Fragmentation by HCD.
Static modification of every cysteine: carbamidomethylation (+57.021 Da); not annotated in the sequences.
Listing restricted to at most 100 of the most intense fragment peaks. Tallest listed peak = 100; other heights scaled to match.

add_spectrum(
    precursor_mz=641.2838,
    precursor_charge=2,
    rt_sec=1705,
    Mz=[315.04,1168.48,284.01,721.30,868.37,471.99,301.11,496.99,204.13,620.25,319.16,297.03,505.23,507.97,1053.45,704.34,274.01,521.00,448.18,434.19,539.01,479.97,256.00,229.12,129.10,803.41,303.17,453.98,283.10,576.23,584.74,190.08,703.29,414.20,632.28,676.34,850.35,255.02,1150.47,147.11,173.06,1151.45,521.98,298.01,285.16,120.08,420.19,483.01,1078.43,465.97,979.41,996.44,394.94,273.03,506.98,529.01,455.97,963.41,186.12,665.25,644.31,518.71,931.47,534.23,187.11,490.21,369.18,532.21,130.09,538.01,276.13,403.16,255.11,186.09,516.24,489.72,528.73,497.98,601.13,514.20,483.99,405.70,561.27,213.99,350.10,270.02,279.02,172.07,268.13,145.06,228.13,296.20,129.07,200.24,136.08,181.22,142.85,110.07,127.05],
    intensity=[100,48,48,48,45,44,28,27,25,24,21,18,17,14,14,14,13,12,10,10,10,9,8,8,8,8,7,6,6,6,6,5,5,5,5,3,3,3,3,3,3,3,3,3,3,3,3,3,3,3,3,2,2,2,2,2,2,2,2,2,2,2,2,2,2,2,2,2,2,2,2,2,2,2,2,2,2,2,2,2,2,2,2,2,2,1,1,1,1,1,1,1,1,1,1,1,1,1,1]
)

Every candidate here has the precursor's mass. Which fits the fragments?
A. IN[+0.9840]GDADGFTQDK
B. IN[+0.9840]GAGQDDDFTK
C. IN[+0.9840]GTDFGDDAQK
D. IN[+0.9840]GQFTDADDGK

D fits best. Counting the matched b and y ions gives 6 for A, 8 for B, 6 for C and 16 for D.

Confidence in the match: near certain
Assigned peaks: 120.08 -> immonium F | 129.10 -> y1-H2O | 130.09 -> y1-NH3 | 145.06 -> internal N[+0.9840]G-CO | 147.11 -> y1 | 173.06 -> internal N[+0.9840]G | 186.09 -> internal GQ | 186.12 -> y2-H2O | 187.11 -> y2-NH3 | 204.13 -> y2 | 229.12 -> b2 | 268.13 -> b3-H2O | 276.13 -> internal QF | 301.11 -> internal N[+0.9840]GQ | 319.16 -> y3 | 414.20 -> b4 | 434.19 -> y4 | 448.18 -> internal N[+0.9840]GQF | 489.72 -> y9-H2O++ | 490.21 -> y9-NH3++ | 505.23 -> y5 | 518.71 -> y10-NH3++ | 576.23 -> y11-NH3++ | 584.74 -> y11++ | 620.25 -> y6 | 632.28 -> p-H2O++ | 644.31 -> b6-H2O | 703.29 -> y7-H2O | 721.30 -> y7 | 868.37 -> y8 | 963.41 -> b9 | 979.41 -> y9-NH3 | 996.44 -> y9 | 1053.45 -> y10 | 1078.43 -> b10 | 1150.47 -> y11-H2O | 1151.45 -> y11-NH3 | 1168.48 -> y11